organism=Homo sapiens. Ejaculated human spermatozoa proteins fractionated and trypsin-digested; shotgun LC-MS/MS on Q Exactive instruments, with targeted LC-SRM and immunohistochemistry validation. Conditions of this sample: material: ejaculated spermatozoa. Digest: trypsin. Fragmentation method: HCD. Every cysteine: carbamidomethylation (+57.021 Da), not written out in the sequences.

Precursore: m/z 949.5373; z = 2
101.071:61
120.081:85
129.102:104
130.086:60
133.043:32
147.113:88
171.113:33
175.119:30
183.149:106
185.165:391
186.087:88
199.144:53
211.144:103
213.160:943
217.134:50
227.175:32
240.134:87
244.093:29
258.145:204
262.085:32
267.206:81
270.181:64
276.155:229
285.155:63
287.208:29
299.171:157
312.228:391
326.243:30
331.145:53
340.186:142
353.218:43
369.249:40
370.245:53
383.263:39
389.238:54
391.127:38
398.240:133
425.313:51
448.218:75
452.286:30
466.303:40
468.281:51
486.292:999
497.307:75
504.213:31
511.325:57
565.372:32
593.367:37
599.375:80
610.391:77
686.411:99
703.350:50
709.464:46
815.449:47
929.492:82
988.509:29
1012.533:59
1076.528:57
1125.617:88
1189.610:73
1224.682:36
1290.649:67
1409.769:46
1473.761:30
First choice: IVVLGQVLM[Oxidation]NESLPIEK
Certainty: 99%
Observed mass: 1897.060 Da | Order not shown by the fragments: I1-V2, G5-Q6
Labelled peaks: Imm-Q 101.071, y1-H2O 129.102, y1-NH3 130.086, y1 147.113, int LG 171.113, int LP-CO 183.149, a2 185.165, int GQ 186.087, int VV 199.144, int LP 211.144, b2 213.160, int NE 244.093, y2-H2O 258.145, int M[Oxidation]N 262.085, int VLG 270.181, y2 276.155, int GQV 285.155, int LGQ 299.171, b3 312.228, int PIE 340.186, int VVLG 369.249, y3 389.238, int M[Oxidation]NE 391.127, int VLGQ 398.240, b4 425.313, y4-H2O 468.281, y4 486.292, int LM[Oxidation]NE 504.213, b6-NH3 593.367, y5 599.375, b6 610.391, y6 686.411, b7 709.464, y7 815.449, y8 929.492, y9-CH4SO 1012.533, y9 1076.528, y10-CH4SO 1125.617, y10 1189.610, y11-CH4SO 1224.682, y13-CH4SO 1409.769, y13 1473.761